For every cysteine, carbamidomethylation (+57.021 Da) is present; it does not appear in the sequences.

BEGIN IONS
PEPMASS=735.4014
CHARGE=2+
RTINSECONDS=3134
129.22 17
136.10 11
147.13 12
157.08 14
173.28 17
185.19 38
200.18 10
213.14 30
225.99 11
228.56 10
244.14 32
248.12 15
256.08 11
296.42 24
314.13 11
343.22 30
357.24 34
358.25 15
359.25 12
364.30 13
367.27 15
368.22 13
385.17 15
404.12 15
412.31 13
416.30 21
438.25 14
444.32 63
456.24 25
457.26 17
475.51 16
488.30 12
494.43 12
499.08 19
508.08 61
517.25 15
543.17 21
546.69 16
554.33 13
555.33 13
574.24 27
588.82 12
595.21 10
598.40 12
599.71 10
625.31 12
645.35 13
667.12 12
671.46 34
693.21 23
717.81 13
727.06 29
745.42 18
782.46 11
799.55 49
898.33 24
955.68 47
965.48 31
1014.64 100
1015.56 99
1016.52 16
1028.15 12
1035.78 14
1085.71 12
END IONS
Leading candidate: IVTAAPGDTVEGLAR
Confidence in the match: confident
Competing matches: none close
Calculated monoisotopic mass: 1468.7886 Da | Error: -0.2 ppm | Share of listed intensity explained: 29% | Cleavages seen: 7 of 14 | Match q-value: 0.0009 | Order taken from the database: I1-V2, P6-D8, T9-E11, L13-R15
Interpreted peaks:
ion	m/z
y10	1014.64
y10++	508.08
a2	185.19
a4	357.24
b2	213.14
b5	456.24
y4	416.30
y7	745.42
b4	385.17
b4-H2O	367.27
b5-H2O	438.25
y1-H2O	157.08
y3	359.25
b3	314.13

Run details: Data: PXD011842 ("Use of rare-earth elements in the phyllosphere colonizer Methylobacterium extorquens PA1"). Species of origin: Methylorubrum extorquens PA1. The study examines how rare-earth elements such as La3+ regulate methanol dehydrogenases and other proteins in the phyllosphere bacterium Methylobacterium extorquens PA1. Proteomes of bacteria recovered from Arabidopsis thaliana leaves (in planta) were compared with those of bacteria grown on plates, and La3+-regulated proteins were identified in defined media. Sample conditions: strain: PA1; material: bacterial cells; setting: in planta (Arabidopsis thaliana phyllosphere). Enzyme: trypsin. Acquired on Orbitrap Fusion with HCD. Low-resolution MS/MS; allow 0.5 m/z on fragment masses.